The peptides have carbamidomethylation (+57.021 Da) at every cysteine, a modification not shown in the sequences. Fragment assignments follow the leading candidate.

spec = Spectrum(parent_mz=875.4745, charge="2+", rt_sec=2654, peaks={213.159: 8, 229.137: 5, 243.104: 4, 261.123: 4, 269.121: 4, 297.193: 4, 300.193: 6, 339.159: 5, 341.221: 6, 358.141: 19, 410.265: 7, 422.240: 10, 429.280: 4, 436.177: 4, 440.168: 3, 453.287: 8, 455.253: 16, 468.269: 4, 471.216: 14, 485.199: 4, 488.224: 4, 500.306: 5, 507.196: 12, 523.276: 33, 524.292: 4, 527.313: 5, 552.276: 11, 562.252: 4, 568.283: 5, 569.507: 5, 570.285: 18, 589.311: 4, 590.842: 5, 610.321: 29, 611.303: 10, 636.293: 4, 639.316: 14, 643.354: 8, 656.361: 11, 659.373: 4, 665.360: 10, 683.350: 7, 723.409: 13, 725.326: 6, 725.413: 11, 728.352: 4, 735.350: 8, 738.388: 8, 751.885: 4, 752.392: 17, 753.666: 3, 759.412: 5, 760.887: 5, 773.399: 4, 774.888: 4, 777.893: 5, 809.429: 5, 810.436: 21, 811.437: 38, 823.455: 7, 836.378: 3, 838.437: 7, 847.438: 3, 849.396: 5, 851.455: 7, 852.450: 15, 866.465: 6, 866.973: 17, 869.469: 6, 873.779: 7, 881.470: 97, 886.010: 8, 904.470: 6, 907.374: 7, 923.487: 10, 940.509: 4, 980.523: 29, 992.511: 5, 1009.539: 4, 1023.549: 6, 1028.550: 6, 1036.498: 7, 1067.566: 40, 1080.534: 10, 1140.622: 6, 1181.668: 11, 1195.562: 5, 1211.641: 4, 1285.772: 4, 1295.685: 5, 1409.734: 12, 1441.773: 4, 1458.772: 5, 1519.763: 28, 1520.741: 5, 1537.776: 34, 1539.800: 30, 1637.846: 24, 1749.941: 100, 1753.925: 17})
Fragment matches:
  422.240 y4
  610.321 y6 +ST
  723.409 y7 +L
  810.436 y8 +S
  881.470 y9 +A
  980.523 y10 +V
  1067.566 y11 +S
  590.842 y12^2 +L
  1295.685 y13 +D
  1409.734 y14 +N
  1537.776 y15 +Q
  213.159 b2 +LV
  341.221 b3 +Q
  455.253 b4 +N
  570.285 b5 +D
  869.469 b8 +LSV
  940.509 b9 +A
  1140.622 b11 +SL
  1519.763 y15-18
  1520.741 y15-17
  760.887 y15-17^2
  552.276 b5-18
  665.360 b6-18
  752.392 b7-18
  851.455 b8-18
  852.450 b8-17
  923.487 b9-17
  1009.539 b10-18
  1458.772 b14-17
  866.465 p-18^2
  866.973 p-17^2
  1749.941 p
  300.193 LSV internal
  471.216 QNDL internal
ID: LVQNDLSVASLSTFAGK
Estimated confidence: 99%
Mods: none | Calculated mass: 1748.9309 Da | Backbone bonds with an ion: 11 of 16 | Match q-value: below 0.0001 | Protein: Thiol peroxidase (tpx, A0A1M7CG98)

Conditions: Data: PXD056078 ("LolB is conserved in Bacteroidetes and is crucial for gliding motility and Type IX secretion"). Species of origin: Flavobacterium johnsoniae. The sample was digested using trypsin. For these measurements the instrument was timsTOF Pro.